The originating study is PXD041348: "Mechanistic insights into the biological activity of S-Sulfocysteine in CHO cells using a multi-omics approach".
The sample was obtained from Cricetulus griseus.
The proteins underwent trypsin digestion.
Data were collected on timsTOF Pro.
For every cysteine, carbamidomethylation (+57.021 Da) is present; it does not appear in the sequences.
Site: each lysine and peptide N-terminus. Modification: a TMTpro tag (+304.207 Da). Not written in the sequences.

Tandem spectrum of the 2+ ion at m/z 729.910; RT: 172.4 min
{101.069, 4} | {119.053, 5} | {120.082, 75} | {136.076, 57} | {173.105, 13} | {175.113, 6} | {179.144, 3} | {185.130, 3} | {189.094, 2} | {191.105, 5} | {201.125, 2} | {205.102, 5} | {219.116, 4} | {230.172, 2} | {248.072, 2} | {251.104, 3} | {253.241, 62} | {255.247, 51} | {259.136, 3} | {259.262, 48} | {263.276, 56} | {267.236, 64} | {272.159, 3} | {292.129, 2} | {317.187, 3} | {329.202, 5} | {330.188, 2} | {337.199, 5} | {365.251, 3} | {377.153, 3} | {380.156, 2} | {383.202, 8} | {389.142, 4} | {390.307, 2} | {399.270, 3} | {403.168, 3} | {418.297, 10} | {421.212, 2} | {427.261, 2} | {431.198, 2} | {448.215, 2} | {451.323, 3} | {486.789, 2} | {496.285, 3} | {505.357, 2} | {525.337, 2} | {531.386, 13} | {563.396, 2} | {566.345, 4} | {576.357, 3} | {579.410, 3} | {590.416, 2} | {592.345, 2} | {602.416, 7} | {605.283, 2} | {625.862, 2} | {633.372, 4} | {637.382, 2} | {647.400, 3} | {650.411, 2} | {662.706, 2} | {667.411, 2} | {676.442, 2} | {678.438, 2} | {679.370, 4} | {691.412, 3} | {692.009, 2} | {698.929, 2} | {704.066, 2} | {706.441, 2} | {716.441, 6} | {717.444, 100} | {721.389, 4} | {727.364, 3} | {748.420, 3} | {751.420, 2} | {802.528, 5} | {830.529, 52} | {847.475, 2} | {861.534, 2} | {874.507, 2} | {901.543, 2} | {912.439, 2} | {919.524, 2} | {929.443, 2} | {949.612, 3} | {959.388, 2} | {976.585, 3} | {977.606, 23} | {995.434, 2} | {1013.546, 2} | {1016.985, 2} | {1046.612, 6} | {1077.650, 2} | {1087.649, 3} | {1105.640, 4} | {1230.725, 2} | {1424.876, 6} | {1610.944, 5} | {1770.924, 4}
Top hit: IIADIFQYTA
Reliability: 99%
Formula: C63[13C]7H108N12[15N]2O19
Explained intensity: 42%
Bonds covered: 8 of 9
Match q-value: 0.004
Neutral mass: 1457.805 Da
Peak assignments:
mz,ion
120.082,immonium F
136.076,immonium Y
185.130,internal IA
191.105,y2
292.129,internal QY
390.307,a1
418.297,b1
531.386,b2
602.416,b3
717.444,b4
721.389,precursor-NH3++
802.528,a5
830.529,b5
977.606,b6
1087.649,b7-H2O
1105.640,b7